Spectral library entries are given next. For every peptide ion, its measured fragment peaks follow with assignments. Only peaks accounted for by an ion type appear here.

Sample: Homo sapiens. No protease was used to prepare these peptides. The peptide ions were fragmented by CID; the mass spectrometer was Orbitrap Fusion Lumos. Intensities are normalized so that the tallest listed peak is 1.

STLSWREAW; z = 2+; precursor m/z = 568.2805
931.459;1.00 "b8"
834.385;0.72 "y6"
747.358;0.40 "y5"
205.097;0.16 "y1"
947.472;0.14 "y7"
860.423;0.13 "b7"
474.239;0.12 "y7++"
389.203;0.12 "b4"
284.160;0.10 "b3-H2O"
Confidence: almost certain, 99%

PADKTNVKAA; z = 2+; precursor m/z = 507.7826
427.739;1.00 "b8++"
463.258;0.86 "b9++"
726.378;0.52 "b7"
454.253;0.32 "b9-H2O++"
846.467;0.15 "y8"
284.123;0.15 "b3"
603.346;0.11 "y6"
289.186;0.10 "y3"
412.219;0.10 "b4"
731.441;0.09 "y7"
854.471;0.08 "b8"
459.255;0.06 "y9++"
169.097;0.05 "b2"
828.458;0.05 "y8-H2O"
917.501;0.05 "y9"
423.738;0.05 "y8++"
708.369;0.05 "b7-H2O"
627.311;0.05 "b6"
418.734;0.04 "b8-H2O++"
Confidence: almost certain, 99%

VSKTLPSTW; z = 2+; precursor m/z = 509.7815
490.230;1.00 "y4"
529.334;0.72 "b5"
814.468;0.35 "b8"
205.098;0.19 "y1"
832.455;0.13 "y7"
603.312;0.08 "y5"
919.489;0.04 "y8"
416.248;0.04 "b4"
Confidence: almost certain, 99%

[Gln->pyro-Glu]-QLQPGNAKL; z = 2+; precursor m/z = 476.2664
599.352;1.00 "y6"
353.182;0.82 "b3"
692.339;0.10 "b7"
820.433;0.09 "b8"
331.234;0.08 "y3"
260.197;0.07 "y2"
621.298;0.06 "b6"
427.263;0.04 "y4-H2O"
Confidence: almost certain, 99%

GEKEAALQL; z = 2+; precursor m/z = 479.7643
414.216;1.00 "b8++"
699.368;0.81 "b7"
827.429;0.68 "b8"
809.409;0.64 "b8-H2O"
586.282;0.43 "b6"
405.210;0.42 "b8-H2O++"
242.150;0.39 "y2-H2O"
243.133;0.36 "y2-NH3"
515.241;0.34 "b5"
260.160;0.31 "y2"
373.244;0.30 "y3"
400.218;0.28 "internal-KEAA"
444.280;0.22 "y4"
Confidence: almost certain, 98%